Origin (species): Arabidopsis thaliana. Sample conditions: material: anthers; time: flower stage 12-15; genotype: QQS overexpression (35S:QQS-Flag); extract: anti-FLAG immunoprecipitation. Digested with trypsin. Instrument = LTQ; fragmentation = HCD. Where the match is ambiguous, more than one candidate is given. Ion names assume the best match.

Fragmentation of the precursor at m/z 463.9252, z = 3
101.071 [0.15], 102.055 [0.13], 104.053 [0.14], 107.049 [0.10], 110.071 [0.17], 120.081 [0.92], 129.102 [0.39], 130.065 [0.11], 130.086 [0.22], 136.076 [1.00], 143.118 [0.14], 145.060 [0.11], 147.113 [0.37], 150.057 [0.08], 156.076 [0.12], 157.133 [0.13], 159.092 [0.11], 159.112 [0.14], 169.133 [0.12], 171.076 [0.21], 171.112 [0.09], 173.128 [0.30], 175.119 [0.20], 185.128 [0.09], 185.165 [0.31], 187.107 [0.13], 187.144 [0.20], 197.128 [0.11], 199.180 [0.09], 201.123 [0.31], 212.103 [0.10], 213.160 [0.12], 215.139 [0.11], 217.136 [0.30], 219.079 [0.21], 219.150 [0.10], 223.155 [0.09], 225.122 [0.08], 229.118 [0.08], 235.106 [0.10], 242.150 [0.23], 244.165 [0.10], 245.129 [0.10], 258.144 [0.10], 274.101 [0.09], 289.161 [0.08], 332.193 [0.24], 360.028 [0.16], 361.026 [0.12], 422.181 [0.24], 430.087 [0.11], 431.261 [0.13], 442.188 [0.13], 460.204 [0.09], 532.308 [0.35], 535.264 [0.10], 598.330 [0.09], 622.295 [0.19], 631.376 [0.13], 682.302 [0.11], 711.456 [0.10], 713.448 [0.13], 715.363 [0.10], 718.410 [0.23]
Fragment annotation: 147.113 (y1) | 332.193 (y4) | 431.261 (y5) | 532.308 (y6) | 631.376 (y7) | 718.410 (y8) | 145.060 (b2) | 274.101 (b3) | 460.204 (b5) | 129.102 (y1-H2O) | 130.086 (y1-NH3) | 201.123 (y2-NH3) | 258.144 (y3-NH3) | 442.188 (b5-H2O) | 102.055 (Imm-E)
Call: SGESVVLSVTVGGAK
Match confidence: almost certain, 99%
Other possibilities: -
Calculated mass: 1388.7511 Da | Precursor error: +1.9 ppm | Explained intensity: 26% | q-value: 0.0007 | Stretches of unproven order: S1-G2, S4-V5, V6-L7, G12-A14